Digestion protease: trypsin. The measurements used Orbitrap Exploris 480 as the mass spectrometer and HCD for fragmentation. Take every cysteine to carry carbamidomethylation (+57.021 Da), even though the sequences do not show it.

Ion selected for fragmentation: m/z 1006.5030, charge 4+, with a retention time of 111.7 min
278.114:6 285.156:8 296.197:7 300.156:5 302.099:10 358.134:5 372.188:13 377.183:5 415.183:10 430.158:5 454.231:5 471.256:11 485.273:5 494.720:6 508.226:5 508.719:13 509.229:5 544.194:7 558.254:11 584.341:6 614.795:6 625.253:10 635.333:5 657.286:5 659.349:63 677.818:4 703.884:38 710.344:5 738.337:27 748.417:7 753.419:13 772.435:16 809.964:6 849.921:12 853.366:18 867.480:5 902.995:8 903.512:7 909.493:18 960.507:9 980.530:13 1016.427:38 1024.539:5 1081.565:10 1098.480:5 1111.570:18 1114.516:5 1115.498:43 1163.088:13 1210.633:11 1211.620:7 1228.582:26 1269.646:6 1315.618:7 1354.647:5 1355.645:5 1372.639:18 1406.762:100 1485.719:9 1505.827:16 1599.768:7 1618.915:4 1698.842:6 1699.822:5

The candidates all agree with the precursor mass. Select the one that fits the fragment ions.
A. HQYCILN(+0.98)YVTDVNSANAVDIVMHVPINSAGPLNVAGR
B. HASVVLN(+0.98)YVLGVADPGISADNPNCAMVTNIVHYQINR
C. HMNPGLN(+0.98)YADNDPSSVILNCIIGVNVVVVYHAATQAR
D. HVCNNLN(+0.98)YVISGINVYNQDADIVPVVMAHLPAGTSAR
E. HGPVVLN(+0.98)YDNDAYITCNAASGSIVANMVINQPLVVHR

D, sequence HVCNNLN(+0.98)YVISGINVYNQDADIVPVVMAHLPAGTSAR. How many b and y ions match? 2 for A, 0 for B, 1 for C, 34 for D and 1 for E.

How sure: 98%
Fragment matches: y14 = 1406.762; y7 = 659.349; b9 = 1115.498; b8 = 1016.427; y14²⁺ = 703.884; b6 = 738.337; b10 = 1228.582; b7 = 853.366; b12 = 1372.639; y9 = 909.493; y11 = 1111.570; y15 = 1505.827; y8 = 772.435; b8²⁺ = 508.719; y10 = 980.530; internal SGIN = 372.188; y22²⁺ = 1163.088; y15²⁺ = 753.419; b15²⁺ = 849.921; y12 = 1210.633; b9²⁺ = 558.254; b5 = 625.253; y21²⁺ = 1081.565; internal DADI = 415.183; internal DAD = 302.099; y19²⁺ = 960.507; b13 = 1485.719; internal GIN = 285.156; y18²⁺ = 902.995; internal VPV = 296.197; b11 = 1315.618; b14 = 1599.768; internal YN = 278.114; b15 = 1698.842; y16²⁺ = 809.964; b10²⁺ = 614.795; y24²⁺ = 1269.646; internal QDAD = 430.158; y17²⁺ = 867.480; internal NVY = 377.183; internal NQD = 358.134; b9-NH3 = 1098.480; internal PVVMAH = 635.333; internal ADI = 300.156; y20²⁺ = 1024.539; a6 = 710.344; b12-H2O²⁺ = 677.818; y16 = 1618.915